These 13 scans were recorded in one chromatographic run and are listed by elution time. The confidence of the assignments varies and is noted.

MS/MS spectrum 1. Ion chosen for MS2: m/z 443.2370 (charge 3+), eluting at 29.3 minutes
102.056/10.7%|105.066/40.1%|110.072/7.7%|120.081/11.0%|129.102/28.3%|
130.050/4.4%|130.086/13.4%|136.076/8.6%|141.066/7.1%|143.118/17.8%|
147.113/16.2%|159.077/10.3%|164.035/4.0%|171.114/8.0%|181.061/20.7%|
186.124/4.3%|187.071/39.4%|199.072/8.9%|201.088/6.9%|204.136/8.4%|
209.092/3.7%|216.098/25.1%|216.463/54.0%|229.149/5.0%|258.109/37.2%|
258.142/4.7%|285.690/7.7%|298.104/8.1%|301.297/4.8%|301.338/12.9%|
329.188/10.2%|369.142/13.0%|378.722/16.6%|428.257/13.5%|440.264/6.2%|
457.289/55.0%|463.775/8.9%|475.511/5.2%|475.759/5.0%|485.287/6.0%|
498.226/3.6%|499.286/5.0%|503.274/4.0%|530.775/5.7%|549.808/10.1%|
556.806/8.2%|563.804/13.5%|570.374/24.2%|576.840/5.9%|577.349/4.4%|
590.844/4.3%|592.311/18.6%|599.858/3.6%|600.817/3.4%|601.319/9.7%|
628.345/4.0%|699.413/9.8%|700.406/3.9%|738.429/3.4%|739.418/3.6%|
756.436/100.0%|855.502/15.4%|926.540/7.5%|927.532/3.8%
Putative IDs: {"SQGEAVGELPRGK": "confident"}
Modified residues: none
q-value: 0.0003
Peptide ends: one end was not made by the enzyme
Order not shown by the fragments: S1-Q2, G3-E4, P10-R11
Ions assigned: 147.113 y1, 204.136 y2, 457.289 y4, 229.149 y4^2, 570.374 y5, 285.690 y5^2, 699.413 y6, 756.436 y7, 378.722 y7^2, 855.502 y8, 428.257 y8^2, 926.540 y9, 463.775 y9^2, 556.806 y11^2, 216.098 b2, 129.102 y1-H2O, 130.086 y1-NH3, 186.124 y2-H2O, 440.264 y4-NH3, 738.429 y7-H2O, 739.418 y7-NH3, 199.072 b2-NH3, 143.118 int. AV-CO, 159.077 int. GE-CO, 171.114 int. AV, 187.071 int. GE, 201.088 int. EA, 258.109 int. GEA, 102.056 E immonium

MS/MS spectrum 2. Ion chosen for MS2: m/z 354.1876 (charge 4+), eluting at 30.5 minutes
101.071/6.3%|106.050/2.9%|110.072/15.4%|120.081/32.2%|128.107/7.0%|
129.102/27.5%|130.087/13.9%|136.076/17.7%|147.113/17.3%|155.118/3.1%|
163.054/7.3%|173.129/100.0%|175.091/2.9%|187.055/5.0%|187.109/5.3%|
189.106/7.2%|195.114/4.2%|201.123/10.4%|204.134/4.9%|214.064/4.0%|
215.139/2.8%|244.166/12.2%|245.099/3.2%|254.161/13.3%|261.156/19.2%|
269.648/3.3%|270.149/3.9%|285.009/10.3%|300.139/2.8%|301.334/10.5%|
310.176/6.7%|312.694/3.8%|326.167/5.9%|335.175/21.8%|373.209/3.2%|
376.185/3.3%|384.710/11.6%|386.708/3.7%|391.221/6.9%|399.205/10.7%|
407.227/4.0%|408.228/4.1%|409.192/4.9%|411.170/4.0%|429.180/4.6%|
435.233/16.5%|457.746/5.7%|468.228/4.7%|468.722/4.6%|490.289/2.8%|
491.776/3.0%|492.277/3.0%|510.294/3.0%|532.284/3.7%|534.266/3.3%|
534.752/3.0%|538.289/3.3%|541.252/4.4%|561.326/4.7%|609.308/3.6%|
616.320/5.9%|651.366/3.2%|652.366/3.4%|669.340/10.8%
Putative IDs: {"SIQCLTVHRN(+0.98)GGK": "confident"}
Modified residues: deamidation on N10
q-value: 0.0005
Order not shown by the fragments: S1-I2, Q3-C4
Ions assigned: 147.113 y1, 204.134 y2, 261.156 y3, 376.185 y4, 532.284 y5, 669.340 y6, 335.175 y6^2, 384.710 y7^2, 435.233 y8^2, 491.776 y9^2, 201.123 b2, 129.102 y1-H2O, 130.087 y1-NH3, 187.109 y2-NH3, 173.129 a2, 215.139 int. LT, 409.192 int. HRN(+0.98), 101.071 Q immonium, 110.072 H immonium, 492.277 y9^2 iso1

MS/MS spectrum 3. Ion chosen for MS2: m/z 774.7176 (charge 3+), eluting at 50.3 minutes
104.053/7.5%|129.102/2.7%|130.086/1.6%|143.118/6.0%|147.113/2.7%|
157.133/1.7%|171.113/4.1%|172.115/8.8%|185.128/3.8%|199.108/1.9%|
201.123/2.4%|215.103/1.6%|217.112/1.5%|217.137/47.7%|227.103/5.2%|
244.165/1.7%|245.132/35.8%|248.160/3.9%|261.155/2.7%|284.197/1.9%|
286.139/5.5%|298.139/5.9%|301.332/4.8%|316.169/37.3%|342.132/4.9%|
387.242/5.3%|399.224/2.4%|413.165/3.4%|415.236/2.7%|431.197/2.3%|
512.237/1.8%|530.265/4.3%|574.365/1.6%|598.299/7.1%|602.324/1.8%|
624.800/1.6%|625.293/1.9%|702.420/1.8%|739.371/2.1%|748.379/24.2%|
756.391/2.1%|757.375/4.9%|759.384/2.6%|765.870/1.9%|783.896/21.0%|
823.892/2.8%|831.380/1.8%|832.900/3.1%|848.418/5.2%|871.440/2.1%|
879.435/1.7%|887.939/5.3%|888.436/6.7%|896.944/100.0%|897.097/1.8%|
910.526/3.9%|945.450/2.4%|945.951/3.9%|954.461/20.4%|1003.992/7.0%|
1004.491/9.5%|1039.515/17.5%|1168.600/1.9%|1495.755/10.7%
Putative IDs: {"MLAVDPEAPTEEEHAQRAVTK": "confident"}
Modified residues: none
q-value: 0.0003
Order not shown by the fragments: M1-L2, P9-E11, H14-A15, R17-V19
Ions assigned: 147.113 y1, 248.160 y2, 574.365 y5, 702.420 y6, 910.526 y8, 1168.600 y10, 1495.755 y13, 748.379 y13^2, 783.896 y14^2, 848.418 y15^2, 896.944 y16^2, 954.461 y17^2, 1003.992 y18^2, 1039.515 y19^2, 245.132 b2, 316.169 b3, 415.236 b4, 530.265 b5, 129.102 y1-H2O, 130.086 y1-NH3, 201.123 y4-NH3^2, 739.371 y13-H2O^2, 887.939 y16-H2O^2, 888.436 y16-NH3^2, 945.450 y17-H2O^2, 945.951 y17-NH3^2, 217.137 a2, 387.242 a4, 143.118 int. AV-CO, 157.133 int. LA-CO, 171.113 int. AV, 185.128 int. LA, 199.108 int. PT, 215.103 int. VD, 227.103 int. PE, 284.197 int. LAV, 286.139 int. AVD, 298.139 int. PEA, 342.132 int. DPE, 399.224 int. LAVD, 413.165 int. DPEA, 104.053 M immonium, 1004.491 y18^2 iso1

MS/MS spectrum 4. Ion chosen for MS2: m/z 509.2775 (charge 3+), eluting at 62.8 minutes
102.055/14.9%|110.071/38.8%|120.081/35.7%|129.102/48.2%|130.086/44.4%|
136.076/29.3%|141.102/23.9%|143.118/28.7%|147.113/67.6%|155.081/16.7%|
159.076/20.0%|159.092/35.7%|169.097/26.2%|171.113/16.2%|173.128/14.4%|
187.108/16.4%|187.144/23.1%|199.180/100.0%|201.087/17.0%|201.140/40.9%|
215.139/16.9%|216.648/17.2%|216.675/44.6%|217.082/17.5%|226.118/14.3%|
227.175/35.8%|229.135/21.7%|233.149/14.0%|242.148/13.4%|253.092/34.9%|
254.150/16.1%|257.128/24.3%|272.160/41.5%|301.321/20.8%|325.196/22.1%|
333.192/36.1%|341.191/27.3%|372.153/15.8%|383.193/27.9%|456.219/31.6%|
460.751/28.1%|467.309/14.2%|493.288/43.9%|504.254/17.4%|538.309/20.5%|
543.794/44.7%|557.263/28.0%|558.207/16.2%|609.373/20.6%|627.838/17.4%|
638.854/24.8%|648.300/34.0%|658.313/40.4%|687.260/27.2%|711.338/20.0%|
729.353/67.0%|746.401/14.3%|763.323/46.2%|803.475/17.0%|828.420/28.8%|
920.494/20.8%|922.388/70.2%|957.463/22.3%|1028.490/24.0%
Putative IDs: {"ILTGLAEVATTN(+0.98)GHK": "confident"}
Modified residues: deamidation on N12
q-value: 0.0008
Order not shown by the fragments: T3-L5, G13-H14
Ions assigned: 147.113 y1, 341.191 y3, 456.219 y4, 557.263 y5, 658.313 y6, 729.353 y7, 828.420 y8, 957.463 y9, 1028.490 y10, 227.175 b2, 129.102 y1-H2O, 130.086 y1-NH3, 711.338 y7-H2O, 199.180 a2, 242.148 int. GLA, 254.150 int. LTG-H2O, 272.160 int. LTG, 102.055 E immonium, 110.071 H immonium

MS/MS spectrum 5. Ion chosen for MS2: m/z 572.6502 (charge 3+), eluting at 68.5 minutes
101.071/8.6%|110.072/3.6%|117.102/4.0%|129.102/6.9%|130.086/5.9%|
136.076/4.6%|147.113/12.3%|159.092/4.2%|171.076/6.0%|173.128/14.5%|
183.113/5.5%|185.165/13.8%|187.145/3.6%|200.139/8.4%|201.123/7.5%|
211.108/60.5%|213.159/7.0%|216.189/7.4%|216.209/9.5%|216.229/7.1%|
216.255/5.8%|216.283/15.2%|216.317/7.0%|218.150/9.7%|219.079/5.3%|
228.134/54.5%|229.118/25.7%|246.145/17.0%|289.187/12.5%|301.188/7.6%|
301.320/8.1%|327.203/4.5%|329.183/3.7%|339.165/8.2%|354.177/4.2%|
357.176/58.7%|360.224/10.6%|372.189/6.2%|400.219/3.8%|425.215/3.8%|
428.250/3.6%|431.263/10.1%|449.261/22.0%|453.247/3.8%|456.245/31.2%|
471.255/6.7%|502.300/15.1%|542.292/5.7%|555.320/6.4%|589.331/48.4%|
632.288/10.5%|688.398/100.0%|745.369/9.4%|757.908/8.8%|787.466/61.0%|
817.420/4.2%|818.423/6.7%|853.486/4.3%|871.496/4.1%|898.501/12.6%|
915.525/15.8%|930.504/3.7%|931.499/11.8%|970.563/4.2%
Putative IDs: {"SLVSRGALSVISEDGPK as its M+1 isotope": "probable"}
Modified residues: none
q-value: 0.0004
Order not shown by the fragments: S1-L2, V3-S9, S12-D14, G15-P16
Ions assigned: 147.113 y1, 301.188 y3, 632.288 y6, 745.369 y7, 757.908 y15^2, 201.123 b2, 871.496 b9, 970.563 b10, 129.102 y1-H2O, 130.086 y1-NH3, 183.113 b2-H2O, 853.486 b9-H2O, 173.128 a2

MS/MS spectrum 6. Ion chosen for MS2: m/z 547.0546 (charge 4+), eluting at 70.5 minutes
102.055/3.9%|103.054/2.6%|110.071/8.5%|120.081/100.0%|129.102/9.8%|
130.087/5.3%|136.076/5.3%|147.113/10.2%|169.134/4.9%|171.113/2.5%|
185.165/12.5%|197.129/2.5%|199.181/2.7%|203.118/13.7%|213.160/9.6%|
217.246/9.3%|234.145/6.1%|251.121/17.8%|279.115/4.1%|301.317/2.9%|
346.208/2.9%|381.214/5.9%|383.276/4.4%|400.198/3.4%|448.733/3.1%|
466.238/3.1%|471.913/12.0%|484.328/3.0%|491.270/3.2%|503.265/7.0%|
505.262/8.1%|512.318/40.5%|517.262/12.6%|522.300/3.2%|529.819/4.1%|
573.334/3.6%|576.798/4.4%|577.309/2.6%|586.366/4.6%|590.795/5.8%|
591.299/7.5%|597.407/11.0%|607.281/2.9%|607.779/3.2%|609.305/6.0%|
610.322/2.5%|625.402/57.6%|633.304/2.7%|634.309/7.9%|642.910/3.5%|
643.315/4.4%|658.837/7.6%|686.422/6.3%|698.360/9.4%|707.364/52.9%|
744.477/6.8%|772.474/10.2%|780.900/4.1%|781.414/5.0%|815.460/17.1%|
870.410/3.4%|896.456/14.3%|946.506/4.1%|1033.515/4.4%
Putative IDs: no confident match

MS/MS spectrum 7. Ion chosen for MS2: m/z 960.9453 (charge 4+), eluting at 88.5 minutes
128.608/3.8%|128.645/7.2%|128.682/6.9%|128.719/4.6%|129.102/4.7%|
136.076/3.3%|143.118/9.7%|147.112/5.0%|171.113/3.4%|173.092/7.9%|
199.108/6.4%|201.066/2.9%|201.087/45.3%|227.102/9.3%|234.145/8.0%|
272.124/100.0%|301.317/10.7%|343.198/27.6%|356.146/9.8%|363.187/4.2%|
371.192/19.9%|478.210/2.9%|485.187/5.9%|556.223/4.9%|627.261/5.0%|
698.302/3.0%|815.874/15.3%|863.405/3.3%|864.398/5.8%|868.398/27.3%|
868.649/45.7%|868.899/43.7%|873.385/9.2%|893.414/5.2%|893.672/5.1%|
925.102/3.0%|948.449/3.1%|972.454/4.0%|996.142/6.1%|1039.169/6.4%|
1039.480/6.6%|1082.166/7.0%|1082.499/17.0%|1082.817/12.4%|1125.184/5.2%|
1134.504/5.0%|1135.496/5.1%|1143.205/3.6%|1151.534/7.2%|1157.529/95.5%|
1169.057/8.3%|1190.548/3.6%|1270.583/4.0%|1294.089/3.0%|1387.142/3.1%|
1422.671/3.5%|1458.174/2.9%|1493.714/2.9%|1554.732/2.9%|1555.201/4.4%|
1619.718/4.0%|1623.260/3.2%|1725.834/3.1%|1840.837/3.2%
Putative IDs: {"AEAVPEEEAAASVATLERGVDN(+0.98)GRAPDMAPEEVDESK": "confident"}
Modified residues: deamidation on N22
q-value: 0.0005
Order not shown by the fragments: A1-E2, S12-V13, A14-L16, E17-D21, G23-D27, M28-V33
Ions assigned: 147.112 y1, 234.145 y2, 363.187 y3, 478.210 y4, 1134.504 y10, 815.874 y15^2, 873.385 y16^2, 1151.534 y21^2, 1294.089 y24^2, 1387.142 y26^2, 925.102 y26^3, 1422.671 y27^2, 1458.174 y28^2, 972.454 y28^3, 1493.714 y29^2, 996.142 y29^3, 1039.169 y30^3, 1082.166 y31^3, 1125.184 y32^3, 1157.529 y33^3, 1190.548 y34^3, 201.087 b2, 272.124 b3, 371.192 b4, 129.102 y1-H2O, 173.092 a2, 343.198 a4, 143.118 int. AV-CO, 171.113 int. AV, 199.108 int. PE-CO, 227.102 int. PE, 356.146 int. PEE, 485.187 int. PEEE, 556.223 int. PEEEA, 627.261 int. PEEEAA, 1082.499 y31^3 iso1

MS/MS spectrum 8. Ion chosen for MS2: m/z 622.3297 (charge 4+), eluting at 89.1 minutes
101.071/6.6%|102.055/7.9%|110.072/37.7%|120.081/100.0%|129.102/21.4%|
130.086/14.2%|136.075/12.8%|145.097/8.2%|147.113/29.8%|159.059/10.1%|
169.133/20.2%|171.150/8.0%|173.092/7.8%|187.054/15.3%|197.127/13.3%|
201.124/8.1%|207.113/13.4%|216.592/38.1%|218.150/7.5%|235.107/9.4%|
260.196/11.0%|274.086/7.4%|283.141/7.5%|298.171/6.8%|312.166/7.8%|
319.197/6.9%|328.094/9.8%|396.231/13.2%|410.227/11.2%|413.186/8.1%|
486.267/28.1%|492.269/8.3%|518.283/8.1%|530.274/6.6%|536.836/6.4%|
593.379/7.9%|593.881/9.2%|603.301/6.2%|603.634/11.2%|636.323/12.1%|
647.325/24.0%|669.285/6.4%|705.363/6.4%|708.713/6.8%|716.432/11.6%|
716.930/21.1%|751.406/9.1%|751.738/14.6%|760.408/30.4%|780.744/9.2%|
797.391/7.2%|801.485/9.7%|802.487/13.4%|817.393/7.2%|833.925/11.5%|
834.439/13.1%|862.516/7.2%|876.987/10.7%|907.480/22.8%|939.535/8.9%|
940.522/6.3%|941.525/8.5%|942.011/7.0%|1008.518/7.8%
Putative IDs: {"RITDHPVLSFNEHFNVFLTAK as its M+1 isotope": "probable"}
Modified residues: none
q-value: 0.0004
Order not shown by the fragments: R1-D4, P6-V7, L8-E12, F14-N15, F17-L18
Ions assigned: 147.113 y1, 218.150 y2, 319.197 y3, 939.535 y8, 833.925 y14^2, 486.267 b4, 312.166 b5^2, 410.227 b7^2, 705.363 b12^2, 603.301 b15^3, 636.323 b16^3, 129.102 y1-H2O, 130.086 y1-NH3, 201.124 y2-NH3, 102.055 E immonium, 110.072 H immonium, 120.081 F immonium, 603.634 b15^3 iso1

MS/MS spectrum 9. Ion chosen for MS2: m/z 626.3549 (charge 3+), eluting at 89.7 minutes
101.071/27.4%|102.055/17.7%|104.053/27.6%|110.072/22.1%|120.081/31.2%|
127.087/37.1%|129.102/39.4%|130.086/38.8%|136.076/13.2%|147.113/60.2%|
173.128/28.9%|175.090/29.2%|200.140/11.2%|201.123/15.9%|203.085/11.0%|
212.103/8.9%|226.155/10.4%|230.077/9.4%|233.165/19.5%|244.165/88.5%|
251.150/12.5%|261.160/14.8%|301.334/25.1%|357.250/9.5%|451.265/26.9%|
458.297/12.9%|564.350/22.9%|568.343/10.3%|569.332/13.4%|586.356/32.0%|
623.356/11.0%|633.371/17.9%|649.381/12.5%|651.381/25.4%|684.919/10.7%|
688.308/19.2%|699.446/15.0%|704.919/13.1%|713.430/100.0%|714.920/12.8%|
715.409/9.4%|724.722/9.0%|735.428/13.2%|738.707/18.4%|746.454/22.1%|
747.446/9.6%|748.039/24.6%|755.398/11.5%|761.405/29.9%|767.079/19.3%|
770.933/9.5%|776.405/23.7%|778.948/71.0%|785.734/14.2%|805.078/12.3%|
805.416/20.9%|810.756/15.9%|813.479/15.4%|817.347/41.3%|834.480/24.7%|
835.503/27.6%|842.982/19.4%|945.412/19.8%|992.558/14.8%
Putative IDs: {"SLIHLSLANN(+0.98)NLQTLPK": "possible", "SLIHLSLAN(+0.98)NNLQTLPK": "unlikely"}
Ions assigned (first sequence): 147.113 y1, 244.165 y2, 357.250 y3, 458.297 y4, 586.356 y5, 699.446 y6, 813.479 y7, 201.123 b2, 451.265 b4, 564.350 b5, 651.381 b6, 835.503 b8, 129.102 y1-H2O, 130.086 y1-NH3, 226.155 y2-H2O, 568.343 y5-H2O, 569.332 y5-NH3, 633.371 b6-H2O, 746.454 b7-H2O, 173.128 a2, 101.071 Q immonium, 110.072 H immonium

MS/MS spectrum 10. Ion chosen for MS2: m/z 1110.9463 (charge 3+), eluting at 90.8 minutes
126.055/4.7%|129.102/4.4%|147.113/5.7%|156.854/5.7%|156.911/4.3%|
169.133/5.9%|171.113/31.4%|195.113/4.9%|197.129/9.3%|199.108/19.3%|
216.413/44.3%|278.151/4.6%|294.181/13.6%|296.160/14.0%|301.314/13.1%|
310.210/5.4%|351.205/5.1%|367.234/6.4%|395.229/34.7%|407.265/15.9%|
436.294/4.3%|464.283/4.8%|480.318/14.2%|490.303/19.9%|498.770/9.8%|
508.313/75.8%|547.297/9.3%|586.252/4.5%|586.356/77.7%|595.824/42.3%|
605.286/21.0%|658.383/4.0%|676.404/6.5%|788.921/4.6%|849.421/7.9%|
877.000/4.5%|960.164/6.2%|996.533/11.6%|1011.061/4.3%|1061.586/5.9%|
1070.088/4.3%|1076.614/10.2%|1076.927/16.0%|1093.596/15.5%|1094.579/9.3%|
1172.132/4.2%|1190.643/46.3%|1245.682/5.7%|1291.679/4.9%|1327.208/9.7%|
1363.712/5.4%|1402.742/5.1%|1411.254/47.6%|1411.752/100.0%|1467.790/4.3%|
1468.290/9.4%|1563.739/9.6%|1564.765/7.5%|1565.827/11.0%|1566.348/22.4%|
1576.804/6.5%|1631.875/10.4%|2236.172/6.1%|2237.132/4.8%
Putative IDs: {"TPPVLPAPLTPRGASPVTPSTTPPPPTDPQLTK as its M+2 isotope": "probable"}
Modified residues: none
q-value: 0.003
Order not shown by the fragments: T1-P2, P6-A7, P8-T18, P19-T21, P25-D28, P29-T32
Ions assigned: 147.113 y1, 586.356 y5, 996.533 y9, 498.770 y9^2, 1093.596 y10, 547.297 y10^2, 1190.643 y11, 595.824 y11^2, 1291.679 y12, 1576.804 y15, 788.921 y15^2, 1327.208 y26^2, 1411.254 y28^2, 1467.790 y29^2, 199.108 b2, 296.160 b3, 395.229 b4, 508.313 b5, 676.404 b7, 877.000 b18^2, 1070.088 b22^2, 129.102 y1-H2O, 1402.742 y28-NH3^2, 278.151 b3-H2O, 490.303 b5-H2O, 658.383 b7-H2O, 1011.061 b21-NH3^2, 1061.586 b22-NH3^2, 1363.712 b28-NH3^2, 1411.752 b29-H2O^2, 171.113 a2, 367.234 a4, 480.318 a5, 169.133 int. PV-CO, 195.113 int. PP, 197.129 int. PV, 294.181 int. PPV, 310.210 int. PVL, 407.265 int. PPVL, 1468.290 y29^2 iso1

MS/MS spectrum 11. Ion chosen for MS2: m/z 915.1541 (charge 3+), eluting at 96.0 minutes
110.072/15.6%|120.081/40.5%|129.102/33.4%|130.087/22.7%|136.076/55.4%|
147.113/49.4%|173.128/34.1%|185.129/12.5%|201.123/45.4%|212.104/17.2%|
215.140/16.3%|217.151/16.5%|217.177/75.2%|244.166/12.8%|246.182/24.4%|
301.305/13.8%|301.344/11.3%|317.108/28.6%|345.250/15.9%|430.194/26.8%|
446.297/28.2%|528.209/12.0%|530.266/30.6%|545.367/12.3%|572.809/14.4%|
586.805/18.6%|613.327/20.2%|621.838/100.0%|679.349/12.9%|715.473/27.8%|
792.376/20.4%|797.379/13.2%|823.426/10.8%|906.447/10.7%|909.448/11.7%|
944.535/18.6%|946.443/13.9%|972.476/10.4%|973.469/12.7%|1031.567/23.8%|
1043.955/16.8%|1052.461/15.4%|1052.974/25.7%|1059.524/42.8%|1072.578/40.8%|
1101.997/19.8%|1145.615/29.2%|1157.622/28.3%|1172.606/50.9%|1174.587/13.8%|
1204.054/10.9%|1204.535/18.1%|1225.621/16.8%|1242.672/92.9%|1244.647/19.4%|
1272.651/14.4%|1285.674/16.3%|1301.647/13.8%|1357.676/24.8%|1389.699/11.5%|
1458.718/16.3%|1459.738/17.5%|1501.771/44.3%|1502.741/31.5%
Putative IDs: {"ISGGDPTGRFAILTDPNSNDGLVTVVK": "probable"}
Modified residues: none
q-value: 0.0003
Order not shown by the fragments: I1-S2, G3-D5, P6-A11, N19-D20, G21-L22
Ions assigned: 147.113 y1, 246.182 y2, 345.250 y3, 173.128 y3^2, 446.297 y4, 545.367 y5, 715.473 y7, 944.535 y9, 1031.567 y10, 1145.615 y11, 1242.672 y12, 621.838 y12^2, 1357.676 y13, 679.349 y13^2, 1157.622 y22^2, 201.123 b2, 430.194 b5, 1059.524 b11, 530.266 b11^2, 1172.606 b12, 586.805 b12^2, 1285.674 b13, 1501.771 b15, 129.102 y1-H2O, 130.087 y1-NH3, 215.140 y4-NH3^2, 613.327 y12-NH3^2, 185.129 int. AI, 212.104 int. PN, 317.108 int. SND, 528.209 int. PNSND, 120.081 F immonium

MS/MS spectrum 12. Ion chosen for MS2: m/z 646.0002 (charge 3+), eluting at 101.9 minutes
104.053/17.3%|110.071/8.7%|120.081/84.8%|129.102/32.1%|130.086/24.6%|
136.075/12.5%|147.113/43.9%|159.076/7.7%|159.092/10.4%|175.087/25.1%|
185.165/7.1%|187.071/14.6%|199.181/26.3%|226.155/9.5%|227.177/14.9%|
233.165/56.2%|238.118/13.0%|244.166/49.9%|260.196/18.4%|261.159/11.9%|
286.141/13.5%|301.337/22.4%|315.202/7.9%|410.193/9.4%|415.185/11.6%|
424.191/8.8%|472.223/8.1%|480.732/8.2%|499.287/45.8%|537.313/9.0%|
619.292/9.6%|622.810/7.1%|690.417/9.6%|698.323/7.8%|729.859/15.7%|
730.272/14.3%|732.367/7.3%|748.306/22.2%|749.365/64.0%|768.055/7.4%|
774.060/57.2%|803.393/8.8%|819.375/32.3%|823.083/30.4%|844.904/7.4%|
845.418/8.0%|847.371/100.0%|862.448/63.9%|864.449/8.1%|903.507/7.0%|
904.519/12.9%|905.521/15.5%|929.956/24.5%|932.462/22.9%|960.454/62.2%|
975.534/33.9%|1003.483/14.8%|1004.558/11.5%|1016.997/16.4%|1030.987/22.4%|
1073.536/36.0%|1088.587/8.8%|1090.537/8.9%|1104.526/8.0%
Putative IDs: {"GSRDNMSVILICFPSAPK as its M+1 isotope": "confident"}
Modified residues: none
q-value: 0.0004
Order not shown by the fragments: G1-S7, C12-F13, P14-S15
Ions assigned: 147.113 y1, 244.166 y2, 315.202 y3, 499.287 y5, 749.365 y7, 862.448 y8, 975.534 y9, 748.306 b7, 847.371 b8, 424.191 b8^2, 960.454 b9, 480.732 b9^2, 1073.536 b10, 129.102 y1-H2O, 130.086 y1-NH3, 226.155 y2-H2O, 845.418 y8-NH3, 415.185 b8-H2O^2, 472.223 b9-NH3^2, 819.375 a8, 932.462 a9, 159.076 int. SA, 199.181 int. IL-CO, 227.177 int. IL, 104.053 M immonium, 120.081 F immonium

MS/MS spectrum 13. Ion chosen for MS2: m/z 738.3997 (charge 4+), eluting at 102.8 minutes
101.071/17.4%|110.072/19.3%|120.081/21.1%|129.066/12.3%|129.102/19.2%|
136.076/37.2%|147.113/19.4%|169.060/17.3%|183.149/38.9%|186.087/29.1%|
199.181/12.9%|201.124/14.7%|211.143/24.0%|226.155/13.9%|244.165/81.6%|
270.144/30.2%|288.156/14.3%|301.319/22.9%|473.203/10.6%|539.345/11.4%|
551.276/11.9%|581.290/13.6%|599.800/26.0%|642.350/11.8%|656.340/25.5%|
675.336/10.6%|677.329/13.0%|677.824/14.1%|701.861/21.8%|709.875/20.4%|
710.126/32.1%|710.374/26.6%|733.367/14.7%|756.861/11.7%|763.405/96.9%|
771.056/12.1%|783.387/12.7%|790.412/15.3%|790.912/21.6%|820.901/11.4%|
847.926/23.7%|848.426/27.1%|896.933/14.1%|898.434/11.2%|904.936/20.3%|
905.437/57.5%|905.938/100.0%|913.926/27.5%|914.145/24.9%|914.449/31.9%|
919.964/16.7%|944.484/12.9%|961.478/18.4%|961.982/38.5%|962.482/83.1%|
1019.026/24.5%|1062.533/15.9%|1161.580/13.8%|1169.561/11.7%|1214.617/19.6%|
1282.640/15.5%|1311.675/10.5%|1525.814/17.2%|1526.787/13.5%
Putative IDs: {"IPPQRGVSFGSGQLPPYDHLFEVALPK as its M+1 isotope": "possible"}
Ions assigned: 147.113 y1, 244.165 y2, 1525.814 y13, 763.405 y13^2, 709.875 y26^4, 211.143 b2, 1311.675 b13, 656.340 b13^2, 129.102 y1-H2O, 226.155 y2-H2O, 183.149 a2, 473.203 int. PPYD, 101.071 Q immonium, 110.072 H immonium, 120.081 F immonium, 136.076 Y immonium, 710.126 y26^4 iso1, 710.374 y26^4 iso2

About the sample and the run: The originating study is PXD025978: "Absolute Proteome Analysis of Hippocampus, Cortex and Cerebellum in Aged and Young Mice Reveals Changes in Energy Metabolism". The analysed material came from Mus musculus. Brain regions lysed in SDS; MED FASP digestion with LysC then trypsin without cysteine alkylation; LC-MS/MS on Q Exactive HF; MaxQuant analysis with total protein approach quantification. Experimental condition: strain: C57BL/10J; extract: SDS lysate, MED FASP LysC and trypsin digest. The proteins were cleaved with trypsin. Instrument used: Q Exactive HF. Fragmentation used: HCD.